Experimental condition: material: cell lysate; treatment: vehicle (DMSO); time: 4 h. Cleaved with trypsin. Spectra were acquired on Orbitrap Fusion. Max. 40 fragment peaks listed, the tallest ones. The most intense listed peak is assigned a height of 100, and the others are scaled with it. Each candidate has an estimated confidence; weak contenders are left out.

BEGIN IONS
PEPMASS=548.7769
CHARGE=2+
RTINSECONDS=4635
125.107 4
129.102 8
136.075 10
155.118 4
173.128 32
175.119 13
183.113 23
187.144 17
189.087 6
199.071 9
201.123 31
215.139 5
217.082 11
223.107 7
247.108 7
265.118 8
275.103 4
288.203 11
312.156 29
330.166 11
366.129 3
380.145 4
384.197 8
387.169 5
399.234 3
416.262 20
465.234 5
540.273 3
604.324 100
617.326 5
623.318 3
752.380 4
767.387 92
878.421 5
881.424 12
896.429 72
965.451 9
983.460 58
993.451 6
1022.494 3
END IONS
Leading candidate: LSEYGMQLR
Confidence: secure
Elemental formula: C47H77N13O15S; Calculated mass: 1095.5383 Da; Precursor error: +0.9 ppm; Explained intensity: 83%; Cleavages seen: 7 of 8; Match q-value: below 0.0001
Fragment ions: y1 (175.119), y2 (288.203), y3 (416.262), y5 (604.324), y6 (767.387), y6++ (384.197), y7 (896.429), y8 (983.460), b2 (201.123), b3 (330.166), y3-NH3 (399.234), y7-H2O (878.421), y8-H2O (965.451), b2-H2O (183.113), b3-H2O (312.156), a2 (173.128), SE-CO internal (189.087), SE-H2O internal (199.071), SE internal (217.082), SEY internal (380.145), imm. Y (136.075)